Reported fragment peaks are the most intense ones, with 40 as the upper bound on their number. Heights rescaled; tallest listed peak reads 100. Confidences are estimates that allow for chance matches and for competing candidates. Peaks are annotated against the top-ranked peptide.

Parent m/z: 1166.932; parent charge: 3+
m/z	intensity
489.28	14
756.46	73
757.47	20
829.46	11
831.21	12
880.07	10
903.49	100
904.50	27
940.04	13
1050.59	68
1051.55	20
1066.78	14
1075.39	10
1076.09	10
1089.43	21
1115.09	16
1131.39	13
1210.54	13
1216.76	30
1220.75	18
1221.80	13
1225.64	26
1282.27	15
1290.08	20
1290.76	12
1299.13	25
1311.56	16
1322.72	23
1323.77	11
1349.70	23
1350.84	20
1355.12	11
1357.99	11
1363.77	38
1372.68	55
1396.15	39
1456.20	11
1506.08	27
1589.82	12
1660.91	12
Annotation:
y4	489.28
y7	756.46
y8	903.49
y9	1050.59
y11	1220.75
y12	1349.70
y20^2	1089.43
y25^2	1396.15
b11	1322.72
b14	1589.82
b15	1660.91
b15^2	831.21
b19^2	1075.39
b23^2	1299.13
b26^2	1456.20
b27^2	1506.08
b19-H2O^2	1066.78
y7+i	757.47
y9+i	1051.55
y11+i	1221.80
b11+i	1323.77
y12+i	1350.84
Ranking: {"TLTFFVNNEQQGPIAFENVEGLFFPAVSLNR": "90%"}
Modifications: none
Elemental formula: C162H240N40O47
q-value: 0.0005
Residues the ladder does not order: T1-V6, N7-Q11, G12-I14, F16-V19, G21-L22, P25-A26, S28-R31

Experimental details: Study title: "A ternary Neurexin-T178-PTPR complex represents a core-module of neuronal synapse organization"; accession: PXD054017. The study covers Mus musculus and Rattus norvegicus. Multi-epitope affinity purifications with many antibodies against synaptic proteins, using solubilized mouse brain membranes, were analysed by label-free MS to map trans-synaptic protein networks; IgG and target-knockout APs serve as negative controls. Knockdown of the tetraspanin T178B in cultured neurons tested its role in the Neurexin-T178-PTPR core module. Cleavage enzyme: trypsin. Fragment tolerance: 0.5 m/z.